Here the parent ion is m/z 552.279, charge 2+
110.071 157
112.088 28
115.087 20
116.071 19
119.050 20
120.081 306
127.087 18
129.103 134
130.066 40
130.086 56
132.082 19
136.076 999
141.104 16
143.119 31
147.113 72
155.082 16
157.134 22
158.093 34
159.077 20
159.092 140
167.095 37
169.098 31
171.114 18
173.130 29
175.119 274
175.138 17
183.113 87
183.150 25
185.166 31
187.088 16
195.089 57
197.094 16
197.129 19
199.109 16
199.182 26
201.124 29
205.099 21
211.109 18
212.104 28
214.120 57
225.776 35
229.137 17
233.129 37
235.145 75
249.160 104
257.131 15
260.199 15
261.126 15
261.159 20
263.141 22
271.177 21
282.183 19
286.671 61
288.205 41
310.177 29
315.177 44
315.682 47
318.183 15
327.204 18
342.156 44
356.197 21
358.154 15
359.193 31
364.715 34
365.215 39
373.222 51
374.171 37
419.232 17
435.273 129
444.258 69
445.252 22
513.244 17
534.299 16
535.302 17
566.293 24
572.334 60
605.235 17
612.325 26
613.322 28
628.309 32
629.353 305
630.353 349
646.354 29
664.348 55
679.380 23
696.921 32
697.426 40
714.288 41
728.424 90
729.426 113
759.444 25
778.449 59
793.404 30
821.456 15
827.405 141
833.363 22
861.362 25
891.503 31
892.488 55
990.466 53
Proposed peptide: LYYNDFLR
Conf.: very strong
Molecular formula: C53H74N12O14 | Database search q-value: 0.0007 | Measured neutral mass: 1102.543 Da | Stretches of unproven order: N4-D5
Annotated peaks: y1 = 175.119 | y2 = 288.205 | y3 = 435.273 | y5 = 664.348 | y6 = 827.405 | y7 = 990.466 | y1-NH3 = 158.093 | y2-NH3 = 271.177 | a2 = 249.160 | imm. R-NH3 = 112.088 | imm. F = 120.081 | imm. Y = 136.076

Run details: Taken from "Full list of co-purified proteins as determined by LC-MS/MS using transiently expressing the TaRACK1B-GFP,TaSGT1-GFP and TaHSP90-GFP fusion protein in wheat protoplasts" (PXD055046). organism=Triticum aestivum. GFP-tagged wheat proteins TaRACK1B, TaSGT1 and TaHSP90 were transiently expressed in wheat protoplasts and immunoprecipitated to identify their co-purifying interacting proteins by LC-MS/MS. Each run holds the pull-down of one bait protein. The sample: material: protoplasts; genotype: transient expression of TaSGT1-GFP; treatment: bait TaSGT1-GFP; time: 16 h after transfection; extract: immunoprecipitation eluate. The sample was digested using trypsin. How were the ions fragmented? By HCD.